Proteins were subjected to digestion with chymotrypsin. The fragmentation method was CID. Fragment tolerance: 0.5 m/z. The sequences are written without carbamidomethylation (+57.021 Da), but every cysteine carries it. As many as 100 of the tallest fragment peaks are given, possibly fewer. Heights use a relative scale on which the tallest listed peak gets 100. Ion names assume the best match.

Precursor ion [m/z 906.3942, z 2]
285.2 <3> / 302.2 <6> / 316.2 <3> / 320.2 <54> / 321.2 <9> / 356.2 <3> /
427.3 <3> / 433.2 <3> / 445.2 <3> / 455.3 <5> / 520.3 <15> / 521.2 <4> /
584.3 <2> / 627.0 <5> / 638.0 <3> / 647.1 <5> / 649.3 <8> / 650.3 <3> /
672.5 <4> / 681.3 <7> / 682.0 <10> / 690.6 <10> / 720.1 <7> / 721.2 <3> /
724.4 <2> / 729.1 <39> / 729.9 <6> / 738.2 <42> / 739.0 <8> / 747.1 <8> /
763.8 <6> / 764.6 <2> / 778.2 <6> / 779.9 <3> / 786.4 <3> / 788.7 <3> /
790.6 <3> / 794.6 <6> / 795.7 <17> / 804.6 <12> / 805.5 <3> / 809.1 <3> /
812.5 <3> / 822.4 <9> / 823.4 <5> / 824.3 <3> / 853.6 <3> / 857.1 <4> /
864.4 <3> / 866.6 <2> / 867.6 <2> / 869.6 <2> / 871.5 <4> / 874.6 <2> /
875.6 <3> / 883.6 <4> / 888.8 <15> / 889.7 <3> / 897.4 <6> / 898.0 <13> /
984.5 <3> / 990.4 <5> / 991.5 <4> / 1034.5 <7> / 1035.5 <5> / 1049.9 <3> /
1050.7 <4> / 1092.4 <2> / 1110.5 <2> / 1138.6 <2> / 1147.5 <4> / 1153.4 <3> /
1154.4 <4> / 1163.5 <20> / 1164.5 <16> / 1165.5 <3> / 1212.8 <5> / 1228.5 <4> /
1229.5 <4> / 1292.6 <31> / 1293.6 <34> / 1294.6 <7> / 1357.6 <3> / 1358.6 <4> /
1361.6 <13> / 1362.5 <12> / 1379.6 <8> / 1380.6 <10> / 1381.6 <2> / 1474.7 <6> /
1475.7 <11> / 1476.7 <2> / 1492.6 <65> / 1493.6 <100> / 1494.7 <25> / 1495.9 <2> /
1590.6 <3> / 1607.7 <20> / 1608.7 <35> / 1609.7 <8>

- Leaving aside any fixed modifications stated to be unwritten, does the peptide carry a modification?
  Yes, the peptide has cyclisation to pyroglutamate on the N-terminus.

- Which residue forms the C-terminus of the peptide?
  Tryptophan (W).

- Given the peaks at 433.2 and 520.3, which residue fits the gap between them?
  The match is serine (S): gap 87.1, residue mass 87.0.

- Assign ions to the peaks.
  y2+ = 320.2; y3+ = 433.2; y4+ = 520.3; y5+ = 649.3; y8+ = 990.4; y10+ = 1228.5; y11+ = 1357.6; y12++ = 729.1; b3+ = 356.2; b4+ = 455.3; b5+ = 584.3; b7+ = 822.4; b9+ = 1034.5; b10+ = 1163.5; b11+ = 1292.6; b12+ = 1379.6; b12++ = 690.6; b13+ = 1492.6; b13++ = 747.1; b14+ = 1607.7; b14++ = 804.6; y2-H2O+ = 302.2; b12-H2O+ = 1361.6; b13-H2O+ = 1474.7; b13-NH3+ = 1475.7; b14-NH3+ = 1590.6; a4+ = 427.3; precursor-H2O++ = 897.4; y4+ isotope = 521.2; y5+ isotope = 650.3; b7+ isotope = 823.4; y8+ isotope = 991.5; b9+ isotope = 1035.5; b10+ isotope = 1164.5; y10+ isotope = 1229.5; b13-NH3+ isotope = 1476.7

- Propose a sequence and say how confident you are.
  [-17.0265]-QLMVEHTPDEESIDW - 99%

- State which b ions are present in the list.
  b3, b4, b5, b7, b9, b10, b11, b12, b13 and b14.